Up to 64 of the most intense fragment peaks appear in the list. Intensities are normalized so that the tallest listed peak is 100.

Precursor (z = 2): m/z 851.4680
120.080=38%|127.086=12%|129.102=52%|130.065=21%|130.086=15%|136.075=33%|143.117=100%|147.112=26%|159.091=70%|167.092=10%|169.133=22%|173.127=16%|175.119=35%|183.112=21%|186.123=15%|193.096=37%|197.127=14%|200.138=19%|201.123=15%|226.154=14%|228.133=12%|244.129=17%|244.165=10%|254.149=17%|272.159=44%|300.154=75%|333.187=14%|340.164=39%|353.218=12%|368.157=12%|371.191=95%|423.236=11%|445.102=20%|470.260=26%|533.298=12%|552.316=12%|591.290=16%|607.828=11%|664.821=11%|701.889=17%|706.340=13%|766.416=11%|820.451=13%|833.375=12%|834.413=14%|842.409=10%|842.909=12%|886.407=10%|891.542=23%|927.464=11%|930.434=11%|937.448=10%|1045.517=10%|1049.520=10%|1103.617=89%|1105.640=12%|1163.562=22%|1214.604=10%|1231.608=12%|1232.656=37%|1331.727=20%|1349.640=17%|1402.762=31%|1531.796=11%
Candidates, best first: {"(cam)-IEAVEPDKNLITFR": 0.70, "IE(cam)AVEPDKNLITFR": 0.10}
Fragment ions under the best match: 120.080 is imm. F; 143.117 is a1; 175.119 is y1; 200.138 is NL-CO internal; 228.133 is NL internal; 244.129 is DK internal; 272.159 is a2; 300.154 is b2; 371.191 is b3; 423.236 is y3; 470.260 is b4; 552.316 is y9++; 607.828 is y10-H2O++; 701.889 is y12++; 766.416 is y13++; 891.542 is y7; 1103.617 is y9; 1232.656 is y10; 1331.727 is y11; 1402.762 is y12; 1531.796 is y13

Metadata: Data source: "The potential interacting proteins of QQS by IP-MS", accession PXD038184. Biological source: Arabidopsis thaliana. Recorded for this sample: material: anthers; time: flower stage 12-15; extract: immunoprecipitate. Protein digestion was performed with trypsin. Tandem mass spectra were obtained on LTQ by means of HCD fragmentation.